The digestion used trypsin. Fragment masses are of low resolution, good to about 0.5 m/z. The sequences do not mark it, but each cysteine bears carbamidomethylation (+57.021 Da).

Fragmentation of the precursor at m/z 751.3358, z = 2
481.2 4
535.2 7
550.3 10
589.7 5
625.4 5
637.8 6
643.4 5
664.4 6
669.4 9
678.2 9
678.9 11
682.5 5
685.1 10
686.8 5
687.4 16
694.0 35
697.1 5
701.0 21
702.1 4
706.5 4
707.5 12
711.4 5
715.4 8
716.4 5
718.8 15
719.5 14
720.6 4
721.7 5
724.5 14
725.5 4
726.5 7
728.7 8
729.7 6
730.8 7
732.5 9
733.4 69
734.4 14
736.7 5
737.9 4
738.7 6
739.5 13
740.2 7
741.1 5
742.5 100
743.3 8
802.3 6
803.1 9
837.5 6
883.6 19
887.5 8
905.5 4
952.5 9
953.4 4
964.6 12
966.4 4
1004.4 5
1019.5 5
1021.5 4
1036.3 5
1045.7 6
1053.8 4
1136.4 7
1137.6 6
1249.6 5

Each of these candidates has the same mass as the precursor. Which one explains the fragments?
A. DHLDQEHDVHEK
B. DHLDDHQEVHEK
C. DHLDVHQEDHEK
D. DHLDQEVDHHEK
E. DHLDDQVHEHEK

(D)
How many b and y ions does each candidate match? 8 for A, 8 for B, 7 for C, 11 for D and 9 for E.

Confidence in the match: secure, 99%
Matched peaks: b4 at 481.2; y4 at 550.3; y11-H2O 2+ at 685.1; y11 2+ at 694.0; p-H2O 2+ at 742.5; b7 at 837.5; b8 at 952.5; b8 isotope at 953.4; y8-NH3 at 1004.4; y8 at 1021.5; y9 at 1136.4; y9 isotope at 1137.6; y10 at 1249.6